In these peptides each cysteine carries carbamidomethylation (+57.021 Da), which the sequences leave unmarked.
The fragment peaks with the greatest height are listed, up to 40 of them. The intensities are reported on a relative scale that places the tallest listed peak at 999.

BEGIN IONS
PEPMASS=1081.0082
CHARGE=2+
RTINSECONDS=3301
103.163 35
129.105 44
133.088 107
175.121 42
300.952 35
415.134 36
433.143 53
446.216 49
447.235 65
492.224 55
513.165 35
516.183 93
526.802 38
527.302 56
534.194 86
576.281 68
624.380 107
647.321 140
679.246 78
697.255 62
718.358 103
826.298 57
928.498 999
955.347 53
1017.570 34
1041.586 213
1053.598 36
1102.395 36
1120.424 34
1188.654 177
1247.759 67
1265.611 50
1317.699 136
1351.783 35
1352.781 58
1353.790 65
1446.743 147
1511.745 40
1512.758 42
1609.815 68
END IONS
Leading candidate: ESSM[+15.9949]TYEEFLPLAAENSAR, probability 0.99
Modifications: oxidation on M4; Chemical formula: C92H141N23O35S; Intensity explained: 67%; Cleavages seen: 11 of 18; Protein's organism: Brochothrix thermosphacta; Measured neutral mass: 2160.002 Da
Assigned peaks: 928.498 is y9, 1041.586 is y10, 1188.654 is y11, 1446.743 is y13, 647.321 is y6, 1317.699 is y12, 718.358 is y7, 534.194 is b5-H2O, 1609.815 is y14, 576.281 is y5, 447.235 is y4, 697.255 is b6-H2O, 826.298 is b7-H2O, 433.143 is b4-H2O, 955.347 is b8-H2O, 175.121 is y1, 1120.424 is b9

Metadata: The sample: material: bacterial cells; medium: meat simulation medium; time: exponential growth phase. Proteins were cut into peptides with trypsin. Note that the data were acquired on Q Exactive HF-X with HCD fragmentation.